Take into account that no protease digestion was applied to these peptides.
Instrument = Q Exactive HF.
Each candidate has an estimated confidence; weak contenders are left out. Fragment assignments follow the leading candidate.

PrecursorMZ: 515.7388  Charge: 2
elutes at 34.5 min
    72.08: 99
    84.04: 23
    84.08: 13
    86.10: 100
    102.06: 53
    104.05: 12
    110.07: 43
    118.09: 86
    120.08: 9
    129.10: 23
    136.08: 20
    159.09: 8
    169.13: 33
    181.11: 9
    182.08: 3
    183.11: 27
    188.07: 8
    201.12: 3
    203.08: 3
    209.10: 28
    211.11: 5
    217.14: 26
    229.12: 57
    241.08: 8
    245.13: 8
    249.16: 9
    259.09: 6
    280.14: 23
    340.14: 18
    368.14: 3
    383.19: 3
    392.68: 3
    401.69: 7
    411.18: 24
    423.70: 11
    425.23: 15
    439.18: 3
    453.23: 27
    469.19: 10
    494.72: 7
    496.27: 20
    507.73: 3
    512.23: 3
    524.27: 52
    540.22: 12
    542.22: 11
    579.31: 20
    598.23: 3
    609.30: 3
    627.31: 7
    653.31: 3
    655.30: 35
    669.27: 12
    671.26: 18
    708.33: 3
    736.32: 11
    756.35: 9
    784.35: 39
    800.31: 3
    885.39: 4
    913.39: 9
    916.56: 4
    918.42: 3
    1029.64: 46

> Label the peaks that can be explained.
  118.09 y(1) +V
  245.13 b(2) +LM
  453.23 b(4) +AH
  524.27 b(5) +A
  655.30 b(6) +M
  784.35 b(7) +E
  392.68 b(7)(2+)
  913.39 b(8) +E
  229.12 y(2)-H2O
  217.14 a(2)
  425.23 a(4)
  496.27 a(5)
  627.31 a(6)
  756.35 a(7)
  885.39 a(8)
  181.11 AH-CO internal
  203.08 MA internal
  209.10 AH internal
  241.08 EE-H2O internal
  259.09 EE internal
  280.14 AHA internal
  340.14 MAH internal
  411.18 MAHA internal
  469.19 HAME internal
  72.08 immonium V
  84.04 immonium E-H2O
  86.10 immonium L/I
  102.06 immonium E
  104.05 immonium M
  110.07 immonium H

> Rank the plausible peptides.
LMAHAMEEV
Chance of being right: 0.99

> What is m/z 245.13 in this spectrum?
The ion b(2) gives the peak at m/z 245.13; it corresponds to the first 2 residues (LM), charge 1+.

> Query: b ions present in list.
b2, b4, b5, b6, b7 and b8.

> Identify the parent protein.
KH domain-containing, RNA-binding, signal transduction-associated protein 1 (KHDRBS1, Q07666), residues 243 to 251.